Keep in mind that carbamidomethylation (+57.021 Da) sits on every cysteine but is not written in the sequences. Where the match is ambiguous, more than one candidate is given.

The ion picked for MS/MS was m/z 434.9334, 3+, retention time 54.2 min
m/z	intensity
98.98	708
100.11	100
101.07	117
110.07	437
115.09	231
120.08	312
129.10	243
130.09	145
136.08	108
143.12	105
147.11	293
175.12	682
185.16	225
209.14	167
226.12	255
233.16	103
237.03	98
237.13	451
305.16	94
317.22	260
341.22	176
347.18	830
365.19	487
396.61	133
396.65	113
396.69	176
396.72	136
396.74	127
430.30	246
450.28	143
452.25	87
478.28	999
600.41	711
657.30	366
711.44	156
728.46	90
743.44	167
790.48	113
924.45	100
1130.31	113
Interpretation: HVQLPQGILGIK
Probability: 99%
Mods: none; Formula: C60H103N17O15; Calculated monoisotopic mass: 1301.7820 Da; Precursor mass error: -2.7 ppm; Intensity explained: 58%; Bond coverage: 7 of 11; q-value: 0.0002; Protein match: 40S ribosomal protein S3 (C4Q4Q6); Protein's organism: Schistosoma mansoni; Order taken from the database: H1-V2, P5-Q6, G7-I8, G10-I11
Fragment annotation:
147.11,y1
317.22,y3
430.30,y4
600.41,y6
237.13,b2
365.19,b3
478.28,b4
129.10,y1-18
130.09,y1-17
711.44,y7-17
347.18,b3-18
209.14,a2
450.28,a4
226.12,internal PQ
341.22,internal VQL
101.07,imm Q
110.07,imm H

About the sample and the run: The sample was obtained from Schistosoma mansoni. Enzymatic digestion was performed using trypsin. Spectra were acquired on Q Exactive HF.